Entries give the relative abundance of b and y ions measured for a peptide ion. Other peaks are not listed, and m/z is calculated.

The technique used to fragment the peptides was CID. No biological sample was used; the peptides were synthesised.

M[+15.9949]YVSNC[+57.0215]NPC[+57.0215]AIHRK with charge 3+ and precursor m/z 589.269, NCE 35
1213.443 ; intensité 1 b10
1142.406 ; intensité 2 b9
995.520 ; intensité 3 y8
885.323 ; intensité 12 b7
881.477 ; intensité 21 y7
810.347 ; intensité 128 b13 2+
809.883 ; intensité 128 y13 2+
784.425 ; intensité 10 y6
771.280 ; intensité 3 b6
732.297 ; intensité 17 b12 2+
728.351 ; intensité 792 y12 2+
678.817 ; intensité 999 y11 2+
635.301 ; intensité 102 y10 2+
624.394 ; intensité 35 y5
611.249 ; intensité 23 b5
578.279 ; intensité 103 y9 2+
553.357 ; intensité 100 y4
498.264 ; intensité 46 y8 2+
497.206 ; intensité 27 b4
441.242 ; intensité 57 y7 2+
440.273 ; intensité 26 y3
410.174 ; intensité 233 b3
311.106 ; intensité 116 b2
303.214 ; intensité 23 y2
277.182 ; intensité 5 y4 2+
220.640 ; intensité 7 y3 2+

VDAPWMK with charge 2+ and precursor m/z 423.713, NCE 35
747.349 ; intensité 289 y6
700.312 ; intensité 36 b6
632.323 ; intensité 999 y5
569.272 ; intensité 16 b5
561.285 ; intensité 342 y4
464.233 ; intensité 21 y3
383.193 ; intensité 20 b4
374.178 ; intensité 5 y6 2+
316.665 ; intensité 43 y5 2+
286.140 ; intensité 111 b3
281.146 ; intensité 5 y4 2+
278.153 ; intensité 21 y2
215.103 ; intensité 489 b2
147.113 ; intensité 43 y1

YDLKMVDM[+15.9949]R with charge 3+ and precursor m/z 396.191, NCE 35
865.412 ; intensité 2 b7
750.385 ; intensité 6 b6
667.290 ; intensité 77 y5
651.317 ; intensité 34 b5
536.250 ; intensité 73 y4
520.277 ; intensité 31 b4
512.252 ; intensité 674 y8 2+
506.728 ; intensité 16 b8 2+
454.738 ; intensité 999 y7 2+
437.181 ; intensité 172 y3
433.210 ; intensité 136 b7 2+
392.182 ; intensité 3 b3
334.149 ; intensité 52 y5 2+
326.162 ; intensité 23 b5 2+
322.154 ; intensité 368 y2
279.098 ; intensité 328 b2
268.628 ; intensité 20 y4 2+
260.642 ; intensité 12 b4 2+
219.094 ; intensité 19 y3 2+
175.119 ; intensité 17 y1

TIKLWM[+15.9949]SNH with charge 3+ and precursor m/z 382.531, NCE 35
876.465 ; intensité 1 b7
803.350 ; intensité 8 y6
789.433 ; intensité 1 b6
690.266 ; intensité 4 y5
642.397 ; intensité 6 b5
522.768 ; intensité 199 y8 2+
504.187 ; intensité 30 y4
495.758 ; intensité 1 b8 2+
466.226 ; intensité 999 y7 2+
456.318 ; intensité 9 b4
402.179 ; intensité 8 y6 2+
395.220 ; intensité 19 b6 2+
357.152 ; intensité 60 y3
345.637 ; intensité 10 y5 2+
343.234 ; intensité 3 b3
321.702 ; intensité 27 b5 2+
270.120 ; intensité 5 y2
252.597 ; intensité 13 y4 2+
228.663 ; intensité 2 b4 2+
215.139 ; intensité 143 b2
179.079 ; intensité 1 y3 2+
172.121 ; intensité 1 b3 2+
156.077 ; intensité 17 y1

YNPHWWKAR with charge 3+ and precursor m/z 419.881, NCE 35
884.384 ; intensité 7 b6
883.469 ; intensité 5 y6
746.410 ; intensité 189 y5
698.305 ; intensité 6 b5
560.330 ; intensité 65 y4
547.786 ; intensité 282 y8 2+
542.262 ; intensité 8 b8 2+
512.225 ; intensité 34 b4
506.743 ; intensité 10 b7 2+
442.696 ; intensité 396 b6 2+
442.238 ; intensité 396 y6 2+
375.166 ; intensité 21 b3
374.251 ; intensité 110 y3
373.708 ; intensité 124 y5 2+
349.656 ; intensité 8 b5 2+
280.669 ; intensité 31 y4 2+
278.114 ; intensité 999 b2
256.616 ; intensité 3 b4 2+
246.156 ; intensité 51 y2
187.629 ; intensité 6 y3 2+
175.119 ; intensité 17 y1

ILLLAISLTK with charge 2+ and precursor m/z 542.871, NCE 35
971.650 ; intensité 27 y9
938.628 ; intensité 80 b9
858.566 ; intensité 444 y8
837.581 ; intensité 54 b8
745.482 ; intensité 171 y7
724.497 ; intensité 19 b7
637.465 ; intensité 118 b6
632.398 ; intensité 187 y6
561.361 ; intensité 110 y5
524.381 ; intensité 999 b5
486.329 ; intensité 171 y9 2+
453.344 ; intensité 179 b4
448.277 ; intensité 137 y4
429.787 ; intensité 305 y8 2+
373.245 ; intensité 42 y7 2+
361.245 ; intensité 60 y3
340.259 ; intensité 151 b3
281.184 ; intensité 43 y5 2+
248.160 ; intensité 33 y2
227.175 ; intensité 217 b2

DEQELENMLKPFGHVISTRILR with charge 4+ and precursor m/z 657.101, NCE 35
1327.620 ; intensité 1 b11
1298.769 ; intensité 2 y11
1255.681 ; intensité 1 y21 2+
1230.567 ; intensité 12 b10
1169.597 ; intensité 4 b20 2+
1151.701 ; intensité 2 y10
1102.472 ; intensité 109 b9
1094.679 ; intensité 6 y9
1062.609 ; intensité 7 y18 2+
1006.067 ; intensité 24 y17 2+
989.388 ; intensité 47 b8
984.480 ; intensité 13 b17 2+
957.620 ; intensité 16 y8
941.546 ; intensité 61 y16 2+
884.524 ; intensité 45 y15 2+
884.422 ; intensité 45 b15 2+
858.552 ; intensité 67 y7
858.348 ; intensité 67 b7
837.456 ; intensité 36 y21 3+
834.888 ; intensité 83 b14 2+
819.004 ; intensité 56 y14 2+
817.762 ; intensité 34 b21 3+
780.067 ; intensité 30 b20 3+
766.359 ; intensité 46 b13 2+
762.462 ; intensité 152 y13 2+
744.305 ; intensité 87 b6
742.372 ; intensité 31 b19 3+
737.848 ; intensité 49 b12 2+
698.415 ; intensité 999 y12 2+
690.338 ; intensité 63 b18 3+
664.314 ; intensité 22 b11 2+
658.436 ; intensité 4 y5
649.888 ; intensité 18 y11 2+
628.033 ; intensité 626 y16 3+
627.645 ; intensité 51 b16 3+
615.262 ; intensité 170 b5
590.019 ; intensité 195 y15 3+
576.354 ; intensité 110 y10 2+
557.388 ; intensité 49 y4
547.843 ; intensité 48 y9 2+
546.339 ; intensité 108 y14 3+
508.644 ; intensité 297 y13 3+
502.178 ; intensité 190 b4
479.314 ; intensité 30 y8 2+
465.945 ; intensité 428 y12 3+
433.595 ; intensité 25 y11 3+
429.780 ; intensité 39 y7 2+
384.572 ; intensité 29 y10 3+
373.238 ; intensité 130 y6 2+
373.135 ; intensité 130 b3
365.565 ; intensité 11 y9 3+
288.203 ; intensité 19 y2
286.855 ; intensité 7 y7 3+
279.198 ; intensité 6 y4 2+
249.161 ; intensité 4 y6 3+
245.077 ; intensité 210 b2
220.150 ; intensité 1 y5 3+
201.147 ; intensité 21 y3 2+
186.468 ; intensité 1 y4 3+

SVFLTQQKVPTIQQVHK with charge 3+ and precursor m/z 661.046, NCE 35
1470.832 ; intensité 1 b13
1342.773 ; intensité 3 b12
1305.764 ; intensité 1 y11
1229.689 ; intensité 9 b11
1177.705 ; intensité 4 y10
1128.641 ; intensité 1 b10
1049.610 ; intensité 13 y9
1031.588 ; intensité 371 b9
950.542 ; intensité 999 y8
947.549 ; intensité 5 y16 2+
932.520 ; intensité 306 b8
918.012 ; intensité 216 b16 2+
898.015 ; intensité 799 y15 2+
853.489 ; intensité 73 y7
849.483 ; intensité 20 b15 2+
824.481 ; intensité 320 y14 2+
804.425 ; intensité 94 b7
799.949 ; intensité 17 b14 2+
767.939 ; intensité 496 y13 2+
752.441 ; intensité 54 y6
735.919 ; intensité 17 b13 2+
717.415 ; intensité 41 y12 2+
676.366 ; intensité 19 b6
671.890 ; intensité 12 b12 2+
653.385 ; intensité 33 y11 2+
639.357 ; intensité 101 y5
615.348 ; intensité 18 b11 2+
589.356 ; intensité 44 y10 2+
548.308 ; intensité 67 b5
525.309 ; intensité 28 y9 2+
516.298 ; intensité 81 b9 2+
511.299 ; intensité 36 y4
475.775 ; intensité 739 y8 2+
466.764 ; intensité 302 b8 2+
447.260 ; intensité 98 b4
427.248 ; intensité 8 y7 2+
383.240 ; intensité 16 y3
376.724 ; intensité 10 y6 2+
334.176 ; intensité 122 b3
320.182 ; intensité 4 y5 2+
284.172 ; intensité 18 y2
187.108 ; intensité 8 b2